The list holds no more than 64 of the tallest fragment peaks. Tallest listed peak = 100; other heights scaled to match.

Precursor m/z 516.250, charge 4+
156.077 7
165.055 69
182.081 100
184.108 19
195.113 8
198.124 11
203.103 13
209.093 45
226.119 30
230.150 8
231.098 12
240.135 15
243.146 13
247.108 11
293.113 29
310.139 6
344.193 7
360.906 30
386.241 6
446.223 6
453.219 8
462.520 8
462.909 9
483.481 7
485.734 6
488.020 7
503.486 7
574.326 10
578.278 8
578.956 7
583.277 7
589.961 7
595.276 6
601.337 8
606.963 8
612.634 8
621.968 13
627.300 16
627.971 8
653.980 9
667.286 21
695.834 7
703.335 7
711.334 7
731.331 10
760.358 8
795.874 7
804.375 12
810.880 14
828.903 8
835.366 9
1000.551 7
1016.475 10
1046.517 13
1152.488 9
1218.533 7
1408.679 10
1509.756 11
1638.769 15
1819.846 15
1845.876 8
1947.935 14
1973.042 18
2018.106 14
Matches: {"NKTEKKDSDC[Carbamidomethyl]TKKSTEY": "99%"}
Modified residues: carbamidomethylation on C10
Matched intensity: 35%
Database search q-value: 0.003
Protein match: MATH domain-containing protein (CELE_ZC204.12, P91544)
Location: 82-98
Organism: Caenorhabditis elegans
Observed mass: 2060.971 Da
What each peak is:
ion	m/z
y1	182.081
b2-NH3	226.119
b2	243.146
y2-H2O	293.113
b3	344.193
int EKK	386.241
int KSTE	446.223
b5	601.337
y5	627.300
y11++	667.286
y12++	731.331
y8	1016.475
b9	1046.517
y10	1218.533
y15	1819.846
y16	1947.935

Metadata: The sample comes from Caenorhabditis elegans. The digestion used chymotrypsin.